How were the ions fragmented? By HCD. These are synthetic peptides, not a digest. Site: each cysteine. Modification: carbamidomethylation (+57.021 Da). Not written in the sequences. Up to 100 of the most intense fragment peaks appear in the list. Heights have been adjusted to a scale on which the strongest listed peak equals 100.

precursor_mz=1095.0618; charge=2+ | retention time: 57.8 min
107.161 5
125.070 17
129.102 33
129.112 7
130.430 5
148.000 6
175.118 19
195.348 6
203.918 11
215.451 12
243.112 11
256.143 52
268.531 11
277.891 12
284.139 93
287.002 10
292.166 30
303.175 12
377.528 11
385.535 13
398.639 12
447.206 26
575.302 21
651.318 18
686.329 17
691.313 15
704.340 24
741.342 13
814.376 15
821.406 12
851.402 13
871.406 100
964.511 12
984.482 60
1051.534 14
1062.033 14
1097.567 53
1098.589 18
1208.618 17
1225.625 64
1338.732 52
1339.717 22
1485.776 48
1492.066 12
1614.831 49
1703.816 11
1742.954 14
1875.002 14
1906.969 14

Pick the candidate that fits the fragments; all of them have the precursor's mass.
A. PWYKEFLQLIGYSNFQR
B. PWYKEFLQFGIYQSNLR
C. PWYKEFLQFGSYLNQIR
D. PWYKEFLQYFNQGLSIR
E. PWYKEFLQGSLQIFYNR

The answer is A, PWYKEFLQLIGYSNFQR. How many b and y ions does each candidate match? 18 for A, 13 for B, 13 for C, 13 for D and 13 for E.

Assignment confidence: 0.99
Identified fragments: R immonium at 129.112 | y1 at 175.118 | a2 at 256.143 | b2 at 284.139 | YK internal at 292.166 | y2 at 303.175 | b3 at 447.206 | b4 at 575.302 | y5 at 651.318 | b5-18 at 686.329 | b5 at 704.340 | y6 at 814.376 | b6 at 851.402 | y7 at 871.406 | b7 at 964.511 | y8 at 984.482 | y9 at 1097.567 | y10-17 at 1208.618 | y10 at 1225.625 | y11 at 1338.732 | y12 at 1485.776 | y13 at 1614.831 | y14 at 1742.954